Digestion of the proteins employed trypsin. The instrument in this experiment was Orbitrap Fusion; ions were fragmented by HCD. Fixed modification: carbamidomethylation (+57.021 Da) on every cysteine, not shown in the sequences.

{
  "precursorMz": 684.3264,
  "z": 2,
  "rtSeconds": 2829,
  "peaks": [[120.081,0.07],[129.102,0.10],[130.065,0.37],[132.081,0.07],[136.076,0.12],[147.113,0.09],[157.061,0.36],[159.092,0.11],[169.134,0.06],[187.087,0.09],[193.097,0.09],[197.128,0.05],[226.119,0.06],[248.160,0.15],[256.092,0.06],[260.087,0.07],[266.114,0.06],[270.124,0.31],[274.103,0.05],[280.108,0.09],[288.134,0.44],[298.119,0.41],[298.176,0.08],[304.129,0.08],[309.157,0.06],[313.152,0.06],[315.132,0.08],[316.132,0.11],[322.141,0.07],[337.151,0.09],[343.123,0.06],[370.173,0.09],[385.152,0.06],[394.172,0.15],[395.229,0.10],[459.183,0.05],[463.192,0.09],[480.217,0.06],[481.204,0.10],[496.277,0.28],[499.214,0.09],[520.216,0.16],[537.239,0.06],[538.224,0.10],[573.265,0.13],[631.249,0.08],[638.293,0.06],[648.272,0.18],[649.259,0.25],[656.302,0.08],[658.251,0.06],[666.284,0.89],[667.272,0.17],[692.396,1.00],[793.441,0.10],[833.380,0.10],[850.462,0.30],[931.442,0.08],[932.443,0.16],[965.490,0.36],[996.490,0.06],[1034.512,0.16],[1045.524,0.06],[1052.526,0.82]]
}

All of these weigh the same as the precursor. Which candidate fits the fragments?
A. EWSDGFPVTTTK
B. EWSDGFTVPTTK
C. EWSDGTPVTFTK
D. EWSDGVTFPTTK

C. b and y ions with a match: 7 for A, 7 for B, 10 for C and 7 for D.

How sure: 0.99
Peak assignments:
immonium F	120.081
y1-H2O	129.102
y1	147.113
immonium W	159.092
PV-CO internal	169.134
PV internal	197.128
y2	248.160
DGT-H2O internal	256.092
SDG internal	260.087
DGT internal	274.103
a2	288.134
b2-H2O	298.119
TPV internal	298.176
b2	316.132
b3-H2O	385.152
y3	395.229
y4	496.277
b6-H2O	658.251
y6	692.396
y7	793.441
y8	850.462
y9	965.490
y10-H2O	1034.512
y10	1052.526